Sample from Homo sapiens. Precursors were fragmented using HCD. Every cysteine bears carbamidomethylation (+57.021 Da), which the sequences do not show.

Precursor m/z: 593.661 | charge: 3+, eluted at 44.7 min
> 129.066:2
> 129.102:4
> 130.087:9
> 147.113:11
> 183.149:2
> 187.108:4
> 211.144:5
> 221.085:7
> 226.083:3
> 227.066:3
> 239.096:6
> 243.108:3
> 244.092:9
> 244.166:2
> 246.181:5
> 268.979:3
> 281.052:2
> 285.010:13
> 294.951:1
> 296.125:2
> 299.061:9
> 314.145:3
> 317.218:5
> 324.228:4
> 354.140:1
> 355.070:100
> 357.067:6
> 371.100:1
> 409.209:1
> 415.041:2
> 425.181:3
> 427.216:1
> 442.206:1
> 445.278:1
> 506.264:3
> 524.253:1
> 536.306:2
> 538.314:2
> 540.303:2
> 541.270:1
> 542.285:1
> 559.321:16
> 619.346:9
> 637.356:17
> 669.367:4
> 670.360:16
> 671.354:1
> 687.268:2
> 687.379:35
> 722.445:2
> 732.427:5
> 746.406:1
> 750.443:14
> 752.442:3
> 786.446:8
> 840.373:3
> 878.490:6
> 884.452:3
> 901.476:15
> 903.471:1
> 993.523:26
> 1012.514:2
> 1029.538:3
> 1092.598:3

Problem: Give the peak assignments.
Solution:
mz,ion
147.113,y1
246.181,y2
317.218,y3
445.278,y4
559.321,y5
687.379,y6
786.446,y7
901.476,y8
1029.538,y9
211.144,b2
324.228,b3
536.306,b5
637.356,b6
750.443,b7
993.523,b9
1092.598,b10
129.102,y1-H2O
130.087,y1-NH3
884.452,y8-NH3
1012.514,y9-NH3
506.264,y9-H2O++
619.346,b6-H2O
732.427,b7-H2O
183.149,a2
722.445,a7
243.108,int. QN
244.092,int. QD
314.145,int. NQA
427.216,int. LPDT
442.206,int. QNQA

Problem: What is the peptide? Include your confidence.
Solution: LPLPDTIQDVQNQAVK (0.99)

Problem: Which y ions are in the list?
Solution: y1, y2, y3, y4, y5, y6, y7, y8 and y9.

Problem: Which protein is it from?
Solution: Solute carrier family 22 member 12 (SLC22A12, Q96S37), residues 521 to 536.